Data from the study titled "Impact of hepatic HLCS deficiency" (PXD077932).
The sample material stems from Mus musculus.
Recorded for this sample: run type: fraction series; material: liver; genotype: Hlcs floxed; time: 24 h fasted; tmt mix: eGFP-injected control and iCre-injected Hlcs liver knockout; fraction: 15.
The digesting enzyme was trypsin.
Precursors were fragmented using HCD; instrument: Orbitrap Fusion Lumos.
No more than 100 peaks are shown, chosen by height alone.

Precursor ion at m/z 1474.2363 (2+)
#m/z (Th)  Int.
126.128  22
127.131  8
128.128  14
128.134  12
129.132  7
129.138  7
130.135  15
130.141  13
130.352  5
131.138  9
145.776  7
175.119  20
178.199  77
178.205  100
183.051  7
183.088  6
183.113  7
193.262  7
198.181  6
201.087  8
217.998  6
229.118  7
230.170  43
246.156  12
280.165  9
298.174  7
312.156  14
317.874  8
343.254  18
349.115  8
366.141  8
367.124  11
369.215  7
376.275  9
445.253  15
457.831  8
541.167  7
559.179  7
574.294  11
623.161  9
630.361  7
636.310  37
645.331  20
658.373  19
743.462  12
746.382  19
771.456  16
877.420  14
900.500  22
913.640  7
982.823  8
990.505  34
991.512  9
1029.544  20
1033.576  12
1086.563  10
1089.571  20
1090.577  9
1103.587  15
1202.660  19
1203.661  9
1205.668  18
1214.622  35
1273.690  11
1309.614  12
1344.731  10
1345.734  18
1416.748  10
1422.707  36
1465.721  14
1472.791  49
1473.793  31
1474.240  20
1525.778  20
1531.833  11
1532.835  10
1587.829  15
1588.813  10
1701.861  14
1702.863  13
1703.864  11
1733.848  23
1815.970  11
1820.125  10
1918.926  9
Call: (tmt)-ISNGGLEEGQPVDLVLSC(cam)VDNFEAR, 0.99
Molecular formula: C123[13C]4H204N33[15N]O44S; Calculated monoisotopic mass: 2946.4596 Da; Error: -0.5 ppm; Bond coverage: 12 of 24; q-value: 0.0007; Protein: Ubiquitin-like modifier-activating enzyme 5 (Uba5, Q8VE47); Position in protein: 162-186; Order taken from the database: S2-G5, P11-D13, V15-D20, N21-E23
Peaks accounted for:
126.13 → reporter ion
127.13 → reporter ion
128.13 → reporter ion
128.13 → reporter ion
129.13 → reporter ion
129.14 → reporter ion
130.14 → reporter ion
130.14 → reporter ion
131.14 → reporter ion
175.12 → y_1
230.17 → intact tag
246.16 → y_2
312.16 → int(PVD)
343.25 → b_1
636.31 → y_5
658.37 → b_5
743.46 → a_6
771.46 → b_6
900.50 → b_7
1029.54 → b_8
1086.56 → b_9
1214.62 → b_10
1309.61 → y_11
1422.71 → y_12
1465.72 → p-NH3 2+
1474.24 → p 2+
1525.78 → b_13
1733.85 → y_15
1918.93 → y_17